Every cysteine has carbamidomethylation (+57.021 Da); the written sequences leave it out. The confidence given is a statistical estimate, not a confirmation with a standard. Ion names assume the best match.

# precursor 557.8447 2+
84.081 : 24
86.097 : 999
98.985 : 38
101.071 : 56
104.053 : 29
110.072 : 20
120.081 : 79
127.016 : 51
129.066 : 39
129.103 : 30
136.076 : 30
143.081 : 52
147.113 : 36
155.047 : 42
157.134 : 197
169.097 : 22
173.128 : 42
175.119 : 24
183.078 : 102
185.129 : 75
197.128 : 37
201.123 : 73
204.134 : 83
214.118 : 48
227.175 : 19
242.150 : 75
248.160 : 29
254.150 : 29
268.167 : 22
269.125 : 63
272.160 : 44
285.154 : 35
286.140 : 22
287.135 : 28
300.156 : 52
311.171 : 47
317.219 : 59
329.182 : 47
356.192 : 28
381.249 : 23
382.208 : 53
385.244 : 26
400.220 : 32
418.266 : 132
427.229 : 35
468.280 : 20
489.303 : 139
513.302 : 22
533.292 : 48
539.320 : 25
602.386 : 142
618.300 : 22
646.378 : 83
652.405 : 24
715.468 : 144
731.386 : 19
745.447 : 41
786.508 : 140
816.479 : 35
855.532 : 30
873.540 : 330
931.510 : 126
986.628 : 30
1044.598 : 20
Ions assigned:
147.113	y1
204.134	y2
317.219	y3
418.266	y4
489.303	y5
602.386	y6
715.468	y7
786.508	y8
873.540	y9
986.628	y10
129.066	b2
242.150	b3
329.182	b4
400.220	b5
513.302	b6
129.103	y1-18
385.244	y8-17^2+
855.532	y9-18
311.171	b4-18
382.208	b5-18
101.071	a2
157.134	internal AI-28
173.128	internal IS-28
185.129	internal AI
201.123	internal IS
227.175	internal LL
254.150	internal AIS-18
272.160	internal AIS
84.081	immonium K-17
86.097	immonium L/I
Call: GAISALLATLGK [very high]
Mods: none; Formula: C50H91N13O15; Monoisotopic mass: 1113.6758 Da; Mass error: -0.8 ppm; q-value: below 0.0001; Precursor neutral mass: 1113.675 Da

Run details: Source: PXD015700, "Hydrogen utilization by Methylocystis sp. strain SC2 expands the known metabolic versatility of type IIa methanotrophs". In terms of species, the sample is from Methylocystis hydrogenophila. The sample: strain: SC2; material: cells. Proteins were proteolysed with trypsin. The data come from Q Exactive.